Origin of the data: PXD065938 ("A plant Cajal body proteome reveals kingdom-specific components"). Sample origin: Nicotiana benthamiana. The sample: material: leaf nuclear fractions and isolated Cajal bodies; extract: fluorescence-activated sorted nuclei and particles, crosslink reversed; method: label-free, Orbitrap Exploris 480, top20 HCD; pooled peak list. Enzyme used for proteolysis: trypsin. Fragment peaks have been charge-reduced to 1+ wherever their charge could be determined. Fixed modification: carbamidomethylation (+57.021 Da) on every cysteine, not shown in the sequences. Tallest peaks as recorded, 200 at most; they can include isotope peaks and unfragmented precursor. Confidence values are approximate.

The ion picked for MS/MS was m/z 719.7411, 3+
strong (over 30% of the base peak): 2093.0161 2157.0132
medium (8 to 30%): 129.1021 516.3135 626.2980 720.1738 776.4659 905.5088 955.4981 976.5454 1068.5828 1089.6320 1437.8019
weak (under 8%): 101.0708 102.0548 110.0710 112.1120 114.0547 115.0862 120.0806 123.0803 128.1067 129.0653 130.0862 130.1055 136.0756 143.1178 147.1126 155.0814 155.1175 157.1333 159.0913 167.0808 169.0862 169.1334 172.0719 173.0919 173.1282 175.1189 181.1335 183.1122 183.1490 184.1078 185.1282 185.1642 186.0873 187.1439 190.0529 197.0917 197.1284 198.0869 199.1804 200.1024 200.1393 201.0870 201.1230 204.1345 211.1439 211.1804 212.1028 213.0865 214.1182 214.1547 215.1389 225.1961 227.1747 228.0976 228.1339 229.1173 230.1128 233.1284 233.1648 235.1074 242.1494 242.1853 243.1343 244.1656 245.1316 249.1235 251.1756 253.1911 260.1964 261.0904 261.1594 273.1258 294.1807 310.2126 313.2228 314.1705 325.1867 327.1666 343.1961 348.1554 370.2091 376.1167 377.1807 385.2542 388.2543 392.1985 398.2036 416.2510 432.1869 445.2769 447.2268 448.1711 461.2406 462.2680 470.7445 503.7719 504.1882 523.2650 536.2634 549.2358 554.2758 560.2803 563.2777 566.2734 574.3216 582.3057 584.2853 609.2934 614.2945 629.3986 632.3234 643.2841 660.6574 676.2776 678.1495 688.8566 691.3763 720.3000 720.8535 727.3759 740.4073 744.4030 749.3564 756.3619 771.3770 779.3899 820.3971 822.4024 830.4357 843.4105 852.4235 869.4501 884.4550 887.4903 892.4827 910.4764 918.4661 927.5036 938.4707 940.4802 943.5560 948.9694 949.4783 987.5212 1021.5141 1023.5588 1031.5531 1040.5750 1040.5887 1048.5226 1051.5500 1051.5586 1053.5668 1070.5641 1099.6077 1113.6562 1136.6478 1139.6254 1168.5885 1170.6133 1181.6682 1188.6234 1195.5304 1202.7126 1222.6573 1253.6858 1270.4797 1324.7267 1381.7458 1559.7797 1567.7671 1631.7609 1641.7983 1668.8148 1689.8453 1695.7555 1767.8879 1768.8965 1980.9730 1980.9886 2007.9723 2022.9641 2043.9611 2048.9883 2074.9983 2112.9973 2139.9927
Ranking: {"IAKPYGNPNILAEFIAGQLK": 0.99}
Modified residues: none
Chemical formula: C101H161N25O27
Calculated mass: 2156.1994 Da
Precursor mass error: +1.0 ppm
Intensity explained: 30%
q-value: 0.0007
Neutral mass: 2156.201 Da
Order not shown by the fragments: I1-A2, P4-N7, P8-N9
Matched peaks: 147.1126 = y1 | 260.1964 = y2 | 388.2543 = y3 | 445.2769 = y4 | 516.3135 = y5 | 629.3986 = y6 | 776.4659 = y7 | 905.5088 = y8 | 976.5454 = y9 | 1089.6320 = y10 | 1202.7126 = y11 | 185.1282 = b2 | 313.2228 = b3 | 744.4030 = b7 | 955.4981 = b9 | 1068.5828 = b10 | 1181.6682 = b11 | 1381.7458 = b13 | 691.3763 = b13^2 | 129.1021 = y1-H2O | 130.0862 = y1-NH3 | 242.1853 = y2-H2O | 887.4903 = y8-H2O | 197.1284 = b4-NH3^2 | 727.3759 = b7-NH3 | 938.4707 = b9-NH3 | 1051.5586 = b10-NH3 | 157.1333 = a2 | 927.5036 = a9 | 1040.5887 = a10 | 242.1494 = int(IAG) | 314.1705 = int(LAE) | 325.1867 = int(PNI) | 348.1554 = int(AEF) | 370.2091 = int(IAGQ) | 432.1869 = int(PYGN) | 461.2406 = int(LAEF) | 643.2841 = int(PYGNPN) | 101.0708 = Imm-Q | 102.0548 = Imm-E | 120.0806 = Imm-F | 136.0756 = Imm-Y | 130.1055 = y1-H2O+i